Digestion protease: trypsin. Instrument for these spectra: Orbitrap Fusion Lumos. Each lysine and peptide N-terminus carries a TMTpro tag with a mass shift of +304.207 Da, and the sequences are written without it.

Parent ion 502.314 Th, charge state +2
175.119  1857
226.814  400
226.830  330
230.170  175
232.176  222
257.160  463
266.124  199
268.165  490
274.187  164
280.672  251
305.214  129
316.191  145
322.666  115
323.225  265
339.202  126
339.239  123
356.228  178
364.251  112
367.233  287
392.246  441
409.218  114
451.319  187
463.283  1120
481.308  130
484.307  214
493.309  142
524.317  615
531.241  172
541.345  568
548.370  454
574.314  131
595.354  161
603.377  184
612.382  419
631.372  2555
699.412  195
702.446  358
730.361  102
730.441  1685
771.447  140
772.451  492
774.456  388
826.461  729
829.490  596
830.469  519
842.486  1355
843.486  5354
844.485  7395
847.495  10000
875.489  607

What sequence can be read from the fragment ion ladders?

The precursor appears at m/z 502.314 with charge 2+; its neutral mass is 1002.613 Da.

y ladder, read from the C-terminal end, beginning with water plus a proton (19.018):
y1 175.119: +156.101 = R
y2 274.187: +99.068 = V
y(n) 541.345: +267.158 = a gap of unknown composition
y(n) 612.382: +71.037 = A
Final y -> MH+: 391.24 = S with the terminal +304.21

Beginning at a proton (1.007), read the b ions from the N-terminus:
b1 392.246: +391.239 = S with the terminal +304.21
b2 463.283: +71.037 = A
b4 631.372: +168.089 = a gap, perhaps A + P
b5 730.441: +99.069 = V
Remainder from the last b ion to MH+ minus water: 255.17 = a gap, perhaps R + V

Combined: SA<168.089>VVR. These steps give only the mass of each gap.

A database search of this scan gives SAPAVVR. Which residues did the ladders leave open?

PA weighs 168.090, for the gap of 168.089.
Whole peptide: calculated 1002.615 Da, measured 1002.613.

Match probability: 98%
Peaks accounted for: y1 175.119 | y2-NH3 257.160 | internal PAV 268.165 | y2 274.187 | intact tag 305.214 | internal APAV 339.202 | y3-NH3 356.228 | a1 364.251 | internal PAVV 367.233 | b1 392.246 | b2 463.283 | precursor-H2O++ 493.309 | y5-NH3 524.317 | y5 541.345 | y6-NH3 595.354 | a4 603.377 | y6 612.382 | b4 631.372 | a5 702.446 | b5 730.441